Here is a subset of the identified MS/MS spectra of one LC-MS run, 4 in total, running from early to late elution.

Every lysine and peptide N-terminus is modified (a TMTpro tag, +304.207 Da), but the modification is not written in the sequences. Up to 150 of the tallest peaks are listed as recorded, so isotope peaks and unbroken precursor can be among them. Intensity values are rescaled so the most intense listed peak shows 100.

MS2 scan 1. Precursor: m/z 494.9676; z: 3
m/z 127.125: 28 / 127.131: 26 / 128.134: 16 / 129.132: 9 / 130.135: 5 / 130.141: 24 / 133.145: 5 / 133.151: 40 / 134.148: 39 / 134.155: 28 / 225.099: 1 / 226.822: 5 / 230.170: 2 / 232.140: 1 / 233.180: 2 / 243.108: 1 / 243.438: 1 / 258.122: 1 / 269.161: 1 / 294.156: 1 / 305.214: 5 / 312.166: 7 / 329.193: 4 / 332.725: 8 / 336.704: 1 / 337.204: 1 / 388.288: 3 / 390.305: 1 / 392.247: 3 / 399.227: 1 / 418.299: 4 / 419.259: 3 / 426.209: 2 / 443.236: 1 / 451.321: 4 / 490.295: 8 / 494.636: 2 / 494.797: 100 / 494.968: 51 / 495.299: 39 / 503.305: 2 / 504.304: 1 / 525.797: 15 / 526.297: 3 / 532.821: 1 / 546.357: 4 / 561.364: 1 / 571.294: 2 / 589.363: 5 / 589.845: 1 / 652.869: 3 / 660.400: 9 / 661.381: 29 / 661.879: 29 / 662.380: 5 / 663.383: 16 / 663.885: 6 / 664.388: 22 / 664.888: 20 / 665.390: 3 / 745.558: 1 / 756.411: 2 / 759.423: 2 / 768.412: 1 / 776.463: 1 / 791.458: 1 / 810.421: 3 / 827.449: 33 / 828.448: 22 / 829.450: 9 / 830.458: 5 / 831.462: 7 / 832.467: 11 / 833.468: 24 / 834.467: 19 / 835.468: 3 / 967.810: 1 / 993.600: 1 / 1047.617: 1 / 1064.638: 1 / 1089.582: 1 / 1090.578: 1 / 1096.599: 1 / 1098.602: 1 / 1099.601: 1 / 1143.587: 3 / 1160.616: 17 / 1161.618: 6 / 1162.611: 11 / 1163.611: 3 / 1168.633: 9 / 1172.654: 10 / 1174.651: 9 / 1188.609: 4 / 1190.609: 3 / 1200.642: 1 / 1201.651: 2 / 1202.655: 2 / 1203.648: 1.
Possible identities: {"NAVTEGRK": "90%"}
Molecular formula: C51[13C]14H113N15[15N]4O19
Error: -0.1 ppm
Intensity explained: 39%
Ions assigned: 451.321 y1, 332.725 y3^2, 993.600 y6, 1064.638 y7, 532.821 y7^2, 419.259 b1, 490.295 b2, 589.363 b3, 776.463 y4-17, 1047.617 y7-17, 561.364 a3, 494.968 parent^3, 305.214 cleaved tag, 127.125 tag reporter, 127.131 tag reporter, 128.134 tag reporter, 129.132 tag reporter, 130.135 tag reporter, 130.141 tag reporter, 133.145 tag reporter, 133.151 tag reporter, 134.148 tag reporter, 134.155 tag reporter, 495.299 parent^3 iso1

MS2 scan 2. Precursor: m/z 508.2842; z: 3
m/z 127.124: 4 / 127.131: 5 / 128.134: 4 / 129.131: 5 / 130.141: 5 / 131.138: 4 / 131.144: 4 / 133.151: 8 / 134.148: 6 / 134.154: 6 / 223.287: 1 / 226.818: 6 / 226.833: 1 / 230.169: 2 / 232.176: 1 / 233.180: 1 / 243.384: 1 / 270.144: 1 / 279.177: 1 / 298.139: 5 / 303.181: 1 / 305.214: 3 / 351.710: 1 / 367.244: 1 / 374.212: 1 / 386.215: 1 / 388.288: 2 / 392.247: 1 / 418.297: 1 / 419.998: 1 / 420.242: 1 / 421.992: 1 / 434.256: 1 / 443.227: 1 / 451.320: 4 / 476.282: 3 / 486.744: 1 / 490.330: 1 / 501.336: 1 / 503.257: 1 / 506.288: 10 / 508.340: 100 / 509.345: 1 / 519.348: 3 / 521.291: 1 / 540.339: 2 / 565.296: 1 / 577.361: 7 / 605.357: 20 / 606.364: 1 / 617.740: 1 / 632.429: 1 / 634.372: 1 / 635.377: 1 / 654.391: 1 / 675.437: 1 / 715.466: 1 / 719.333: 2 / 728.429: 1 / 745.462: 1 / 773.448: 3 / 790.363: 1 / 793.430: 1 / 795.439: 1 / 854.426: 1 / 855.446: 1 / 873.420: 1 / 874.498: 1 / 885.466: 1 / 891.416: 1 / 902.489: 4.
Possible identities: {"LTLTASEEQAR": "90%"}
Molecular formula: C58[13C]7H112N16[15N]2O23
Error: -1.0 ppm
Intensity explained: 26%
Ions assigned: 374.212 y3, 503.257 y4, 719.333 y6, 790.363 y7, 891.416 y8, 418.297 b1, 519.348 b2, 632.429 b3, 501.336 b2-18, 715.466 b4-18, 305.214 cleaved tag, 127.124 tag reporter, 127.131 tag reporter, 128.134 tag reporter, 129.131 tag reporter, 130.141 tag reporter, 131.138 tag reporter, 131.144 tag reporter, 133.151 tag reporter, 134.148 tag reporter, 134.154 tag reporter

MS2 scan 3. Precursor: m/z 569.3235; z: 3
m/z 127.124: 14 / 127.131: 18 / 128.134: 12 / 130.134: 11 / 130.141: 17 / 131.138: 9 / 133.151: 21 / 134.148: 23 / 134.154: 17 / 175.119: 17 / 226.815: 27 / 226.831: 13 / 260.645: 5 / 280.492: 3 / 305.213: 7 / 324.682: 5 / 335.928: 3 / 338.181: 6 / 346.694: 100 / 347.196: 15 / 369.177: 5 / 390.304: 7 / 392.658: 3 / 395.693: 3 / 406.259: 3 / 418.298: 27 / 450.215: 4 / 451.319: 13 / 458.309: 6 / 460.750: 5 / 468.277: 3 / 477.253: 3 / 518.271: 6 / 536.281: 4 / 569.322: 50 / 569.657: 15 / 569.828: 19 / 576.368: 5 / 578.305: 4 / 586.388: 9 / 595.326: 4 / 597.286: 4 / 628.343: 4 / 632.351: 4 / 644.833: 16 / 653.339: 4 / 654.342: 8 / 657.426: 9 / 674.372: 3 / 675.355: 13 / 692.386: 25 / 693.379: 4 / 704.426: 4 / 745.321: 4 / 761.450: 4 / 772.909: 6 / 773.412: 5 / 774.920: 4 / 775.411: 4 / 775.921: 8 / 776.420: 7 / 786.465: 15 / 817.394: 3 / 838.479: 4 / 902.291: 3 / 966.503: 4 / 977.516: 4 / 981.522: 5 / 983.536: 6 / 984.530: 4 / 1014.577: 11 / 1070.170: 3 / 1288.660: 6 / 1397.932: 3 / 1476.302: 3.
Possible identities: {"LPAAEIDPTYRR": "99%"}
Molecular formula: C70[13C]7H125N19[15N]2O22
Error: +0.2 ppm
Intensity explained: 70%
Ions assigned: 175.119 y1, 595.326 y4, 692.386 y5, 346.694 y5^2, 460.750 y7^2, 1288.660 y11, 644.833 y11^2, 418.298 b1, 586.388 b3, 657.426 b4, 786.465 b5, 1014.577 b7, 477.253 y3-17, 578.305 y4-17, 674.372 y5-18, 675.355 y5-17, 338.181 y5-17^2, 395.693 y6-17^2, 390.304 a1, 569.322 parent^3, 369.177 internal PAAE, 518.271 internal PTYR, 597.286 internal PAAEID, 305.213 cleaved tag, 127.124 tag reporter, 127.131 tag reporter, 128.134 tag reporter, 130.134 tag reporter, 130.141 tag reporter, 131.138 tag reporter, 133.151 tag reporter, 134.148 tag reporter, 134.154 tag reporter, 347.196 y5^2 iso1, 569.657 parent^3 iso1

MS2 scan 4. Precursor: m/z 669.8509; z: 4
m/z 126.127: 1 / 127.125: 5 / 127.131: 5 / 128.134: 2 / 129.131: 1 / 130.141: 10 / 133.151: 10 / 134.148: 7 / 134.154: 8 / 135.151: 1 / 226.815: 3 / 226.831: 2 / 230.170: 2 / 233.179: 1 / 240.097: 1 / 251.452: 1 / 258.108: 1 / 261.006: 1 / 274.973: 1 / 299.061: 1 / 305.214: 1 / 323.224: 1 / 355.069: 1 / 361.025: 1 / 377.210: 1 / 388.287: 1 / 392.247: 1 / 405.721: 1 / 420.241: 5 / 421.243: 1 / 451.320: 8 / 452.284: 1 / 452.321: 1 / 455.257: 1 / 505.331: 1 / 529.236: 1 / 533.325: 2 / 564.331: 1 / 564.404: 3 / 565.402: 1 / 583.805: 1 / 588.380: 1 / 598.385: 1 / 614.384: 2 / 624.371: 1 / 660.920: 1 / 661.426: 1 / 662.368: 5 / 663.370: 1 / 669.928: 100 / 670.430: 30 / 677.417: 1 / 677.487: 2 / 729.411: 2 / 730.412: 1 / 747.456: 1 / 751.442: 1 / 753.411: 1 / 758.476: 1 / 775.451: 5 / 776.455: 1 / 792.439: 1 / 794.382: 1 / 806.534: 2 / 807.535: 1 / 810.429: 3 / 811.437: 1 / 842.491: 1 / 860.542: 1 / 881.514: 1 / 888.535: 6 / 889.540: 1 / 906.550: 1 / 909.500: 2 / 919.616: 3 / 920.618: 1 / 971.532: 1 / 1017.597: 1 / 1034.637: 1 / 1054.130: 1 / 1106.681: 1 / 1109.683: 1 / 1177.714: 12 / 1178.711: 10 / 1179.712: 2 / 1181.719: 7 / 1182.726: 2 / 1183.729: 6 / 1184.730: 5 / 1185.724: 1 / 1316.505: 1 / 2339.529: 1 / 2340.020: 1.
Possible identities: {"STAIDPSMIDEQGIYYHK": "90%"}
Molecular formula: C107[13C]14H188N24[15N]4O37S
Error: -0.6 ppm
Intensity explained: 21%
Ions assigned: 451.320 y1, 588.380 y2, 751.442 y3, 392.247 b1, 564.331 b3, 677.417 b4, 792.439 b5, 305.214 cleaved tag, 126.127 tag reporter, 127.125 tag reporter, 127.131 tag reporter, 128.134 tag reporter, 129.131 tag reporter, 130.141 tag reporter, 133.151 tag reporter, 134.148 tag reporter, 134.154 tag reporter, 135.151 tag reporter, 452.321 y1 iso1

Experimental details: The digest was prepared with trypsin. The spectra were recorded on Orbitrap Fusion Lumos.